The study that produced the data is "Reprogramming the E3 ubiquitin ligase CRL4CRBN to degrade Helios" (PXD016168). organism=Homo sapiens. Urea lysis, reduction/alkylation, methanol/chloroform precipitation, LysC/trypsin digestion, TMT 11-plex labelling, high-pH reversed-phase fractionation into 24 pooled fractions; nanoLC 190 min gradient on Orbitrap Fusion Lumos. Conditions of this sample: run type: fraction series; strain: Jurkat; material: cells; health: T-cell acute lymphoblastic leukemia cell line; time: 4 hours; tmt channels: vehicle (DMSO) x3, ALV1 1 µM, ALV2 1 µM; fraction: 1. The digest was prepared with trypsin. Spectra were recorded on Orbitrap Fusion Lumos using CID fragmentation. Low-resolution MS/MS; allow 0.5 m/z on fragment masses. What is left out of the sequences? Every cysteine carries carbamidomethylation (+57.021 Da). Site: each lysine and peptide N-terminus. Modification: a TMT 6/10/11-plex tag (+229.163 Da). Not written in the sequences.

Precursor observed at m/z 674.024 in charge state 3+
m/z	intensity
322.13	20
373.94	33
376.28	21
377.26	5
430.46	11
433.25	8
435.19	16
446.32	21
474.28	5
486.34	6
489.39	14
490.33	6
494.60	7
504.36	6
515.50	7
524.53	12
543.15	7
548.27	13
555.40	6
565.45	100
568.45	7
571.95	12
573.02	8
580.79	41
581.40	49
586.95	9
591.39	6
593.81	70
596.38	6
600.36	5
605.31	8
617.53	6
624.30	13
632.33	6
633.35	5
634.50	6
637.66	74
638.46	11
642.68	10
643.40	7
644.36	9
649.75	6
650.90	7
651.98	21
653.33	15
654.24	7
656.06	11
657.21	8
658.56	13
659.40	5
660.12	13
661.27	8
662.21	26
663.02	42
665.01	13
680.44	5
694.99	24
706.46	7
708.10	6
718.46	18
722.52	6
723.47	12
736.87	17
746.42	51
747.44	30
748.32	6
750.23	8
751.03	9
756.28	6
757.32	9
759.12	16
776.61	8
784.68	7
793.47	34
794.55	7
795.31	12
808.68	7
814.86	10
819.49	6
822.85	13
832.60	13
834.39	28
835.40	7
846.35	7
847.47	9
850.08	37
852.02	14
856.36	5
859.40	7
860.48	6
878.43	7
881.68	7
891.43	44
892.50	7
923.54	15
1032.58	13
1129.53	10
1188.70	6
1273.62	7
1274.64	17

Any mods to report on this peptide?
Yes, record oxidation on M1.

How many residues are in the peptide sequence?
The peptide is 16 residues long.

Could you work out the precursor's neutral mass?
Using (m/z − 1.00728) × 3, the mass is 2019.050 Da.

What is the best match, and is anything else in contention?
1. M(+15.99)LDTQGPPGCGLLLFR (0.99)

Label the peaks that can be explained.
322.13 y2, 435.19 y3, 548.27 y4, 718.46 y6, 878.43 y7, 1032.58 y9, 1129.53 y10, 565.45 y10++, 593.81 y11++, 605.31 b3, 706.46 b4, 834.39 b5, 891.43 b6, 571.95 b9++, 651.98 b10++, 680.44 b11++, 736.87 b12++, 793.47 b13++, 850.08 b14++, 923.54 b15++, 644.36 y5-NH3, 835.40 b5 isotope, 892.50 b6 isotope

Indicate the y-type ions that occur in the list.
y2, y3, y4, y6, y7, y9, y10 and y11.

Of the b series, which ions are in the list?
b3, b4, b5, b6, b9, b10, b11, b12, b13, b14 and b15.

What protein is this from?
TATA box-binding protein-associated factor RNA polymerase I subunit C (TAF1C, Q15572), residues 410 to 425.